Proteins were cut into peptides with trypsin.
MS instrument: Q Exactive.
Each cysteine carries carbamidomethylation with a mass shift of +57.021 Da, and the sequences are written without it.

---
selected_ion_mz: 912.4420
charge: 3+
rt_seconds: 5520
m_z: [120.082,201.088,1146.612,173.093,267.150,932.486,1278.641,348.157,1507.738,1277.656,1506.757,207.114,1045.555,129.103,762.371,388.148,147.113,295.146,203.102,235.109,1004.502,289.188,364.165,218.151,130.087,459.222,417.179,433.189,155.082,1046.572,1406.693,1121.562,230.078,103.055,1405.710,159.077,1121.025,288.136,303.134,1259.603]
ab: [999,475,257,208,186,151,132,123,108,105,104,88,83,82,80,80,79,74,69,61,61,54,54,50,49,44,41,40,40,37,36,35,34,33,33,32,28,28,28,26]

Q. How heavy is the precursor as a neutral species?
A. 2734.304 Da, calculated as (m/z − 1.00728) × 3.

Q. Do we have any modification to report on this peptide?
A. No, there is none to report.

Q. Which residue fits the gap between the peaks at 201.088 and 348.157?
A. That is a gap of 147.069, so it matches phenylalanine (F) (residue mass 147.068).

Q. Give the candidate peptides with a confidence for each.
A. AEFFSFGTNDLTQMTLGISRDDAAK
Match probability: 0.99

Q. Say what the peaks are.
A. 120.082 [Imm-F] | 129.103 [y1-H2O] | 130.087 [y1-NH3] | 147.113 [y1] | 159.077 [internal-GT] | 173.093 [a2] | 201.088 [b2] | 207.114 [internal-FS-CO] | 218.151 [y2] | 230.078 [internal-ND] | 235.109 [internal-FS] | 267.150 [internal-FF-CO] | 289.188 [y3] | 295.146 [internal-FF] | 348.157 [b3] | 388.148 [internal-GTND] | 762.371 [y7] | 932.486 [y9] | 1045.555 [y10] | 1146.612 [y11] | 1277.656 [y12] | 1405.710 [y13] | 1506.757 [y14]